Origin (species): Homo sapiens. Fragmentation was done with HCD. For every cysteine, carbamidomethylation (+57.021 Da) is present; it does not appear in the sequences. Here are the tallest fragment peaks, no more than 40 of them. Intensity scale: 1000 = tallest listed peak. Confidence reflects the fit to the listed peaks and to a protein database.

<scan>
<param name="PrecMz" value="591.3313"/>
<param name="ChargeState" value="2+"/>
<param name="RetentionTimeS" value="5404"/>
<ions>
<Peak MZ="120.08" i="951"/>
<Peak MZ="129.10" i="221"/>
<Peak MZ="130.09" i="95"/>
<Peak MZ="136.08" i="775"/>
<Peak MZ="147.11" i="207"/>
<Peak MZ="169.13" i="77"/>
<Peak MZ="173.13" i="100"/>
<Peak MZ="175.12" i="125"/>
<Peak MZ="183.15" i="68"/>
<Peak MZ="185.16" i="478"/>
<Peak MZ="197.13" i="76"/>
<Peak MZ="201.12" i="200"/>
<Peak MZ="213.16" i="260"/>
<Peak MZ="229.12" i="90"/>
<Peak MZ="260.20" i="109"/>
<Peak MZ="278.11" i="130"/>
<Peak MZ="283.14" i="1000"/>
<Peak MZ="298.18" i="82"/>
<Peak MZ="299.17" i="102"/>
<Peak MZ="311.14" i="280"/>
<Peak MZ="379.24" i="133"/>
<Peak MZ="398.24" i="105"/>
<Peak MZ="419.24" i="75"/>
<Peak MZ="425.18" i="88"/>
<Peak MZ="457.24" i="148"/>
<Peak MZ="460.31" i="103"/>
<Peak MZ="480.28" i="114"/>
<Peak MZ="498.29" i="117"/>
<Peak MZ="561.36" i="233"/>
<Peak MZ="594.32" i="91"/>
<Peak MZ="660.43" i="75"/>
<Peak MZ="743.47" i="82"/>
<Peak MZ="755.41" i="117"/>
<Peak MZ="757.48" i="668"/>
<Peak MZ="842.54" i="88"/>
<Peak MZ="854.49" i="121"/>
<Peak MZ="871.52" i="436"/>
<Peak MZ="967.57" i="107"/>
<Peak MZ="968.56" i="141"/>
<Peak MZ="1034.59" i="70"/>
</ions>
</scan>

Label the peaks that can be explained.
immonium F: 120.08
y1-H2O: 129.10
y1-NH3: 130.09
immonium Y: 136.08
y1: 147.11
int. PV-CO: 169.13
int. VT-CO: 173.13
int. PV: 197.13
int. VT: 201.12
y2: 260.20
int. YN: 278.11
a2: 283.14
int. PVT: 298.18
b2: 311.14
y7++: 379.24
b3: 425.18
y4: 460.31
int. PVTSL: 498.29
y5: 561.36
y6: 660.43
y7: 757.48
y8: 871.52
y9: 1034.59

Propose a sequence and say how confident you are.
FYNPVTSLLK
Match probability: 99%

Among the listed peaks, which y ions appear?
y1, y2, y4, y5, y6, y7, y8 and y9.